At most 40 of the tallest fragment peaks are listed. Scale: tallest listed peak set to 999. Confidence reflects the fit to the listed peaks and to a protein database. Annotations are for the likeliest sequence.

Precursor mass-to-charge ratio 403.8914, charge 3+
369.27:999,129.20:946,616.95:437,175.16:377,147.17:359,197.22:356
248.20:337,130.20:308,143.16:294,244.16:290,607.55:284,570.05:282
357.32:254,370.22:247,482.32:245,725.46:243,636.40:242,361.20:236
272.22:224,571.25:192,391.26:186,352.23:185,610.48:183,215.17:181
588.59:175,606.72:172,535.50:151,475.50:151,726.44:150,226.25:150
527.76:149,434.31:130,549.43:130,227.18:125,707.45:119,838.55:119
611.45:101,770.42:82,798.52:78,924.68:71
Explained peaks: 175.16 [y1], 272.22 [y2], 369.27 [y3], 482.32 [y4], 610.48 [y5], 725.46 [y6], 838.55 [y7], 570.05 [y10 2+], 129.20 [b2], 244.16 [b3], 352.23 [y3-NH3], 707.45 [y6-H2O], 370.22 [y3 iso1], 726.44 [y6 iso1]
Match: AGDQLDKIPPR - near certain
Modified residues: none
Theoretical neutral mass: 1208.6513 Da
Protein match: Ubiquitin carboxyl-terminal hydrolase 54 (Usp54, Q8BL06)
Position in protein: 478-488
Order taken from the database: none

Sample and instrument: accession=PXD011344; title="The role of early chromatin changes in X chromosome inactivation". Origin (species): Mus musculus. Recorded for this sample: strain: TX1072 female embryonic stem cell line or derived clone; material: embryonic stem cell nuclear extract; extract: anti-FLAG immunoprecipitation, on-bead digest. The peptides result from digestion with trypsin. The fragmentation method was HCD, and the measurements were made on Orbitrap Fusion. Fragment m/z values are accurate only to about 0.5.